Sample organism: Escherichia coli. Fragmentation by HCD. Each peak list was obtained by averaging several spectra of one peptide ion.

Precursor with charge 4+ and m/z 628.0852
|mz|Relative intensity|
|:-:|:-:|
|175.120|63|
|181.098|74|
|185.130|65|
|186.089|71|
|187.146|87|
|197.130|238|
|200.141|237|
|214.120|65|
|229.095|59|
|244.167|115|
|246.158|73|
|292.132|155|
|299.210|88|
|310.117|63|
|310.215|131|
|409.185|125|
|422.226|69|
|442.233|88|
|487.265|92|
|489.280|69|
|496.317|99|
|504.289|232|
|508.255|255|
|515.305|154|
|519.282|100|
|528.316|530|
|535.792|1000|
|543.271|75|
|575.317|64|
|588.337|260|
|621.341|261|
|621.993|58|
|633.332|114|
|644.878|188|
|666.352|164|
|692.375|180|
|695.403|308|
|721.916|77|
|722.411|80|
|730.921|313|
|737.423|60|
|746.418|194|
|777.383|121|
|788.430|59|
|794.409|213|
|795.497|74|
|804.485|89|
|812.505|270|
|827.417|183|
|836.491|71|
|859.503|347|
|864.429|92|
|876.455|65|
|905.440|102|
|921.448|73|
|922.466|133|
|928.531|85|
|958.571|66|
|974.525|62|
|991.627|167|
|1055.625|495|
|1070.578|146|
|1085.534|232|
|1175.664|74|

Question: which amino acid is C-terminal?
K, lysine.

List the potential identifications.
N[+0.9840]GHVVIAGDGQATLGNTVMKGNVKK
How sure: 0.99

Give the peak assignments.
804.485 (y7); 1175.664 (y11); 588.337 (y11^2); 644.878 (y12^2); 695.403 (y13^2); 730.921 (y14^2); 310.117 (b3); 409.185 (b4); 508.255 (b5); 621.341 (b6); 692.375 (b7); 864.429 (b9); 921.448 (b10); 528.316 (y5-NH3); 721.916 (y14-H2O^2); 722.411 (y14-NH3^2)

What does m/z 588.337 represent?
m/z 588.337, ion y11^2, the last 11 residues (GNTVMKGNVKK), charge 2+.

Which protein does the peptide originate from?
ATP-dependent protease subunit HslV (hslV, P0A7B8), residues 10 to 34.

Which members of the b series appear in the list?
b3, b4, b5, b6, b7, b9 and b10.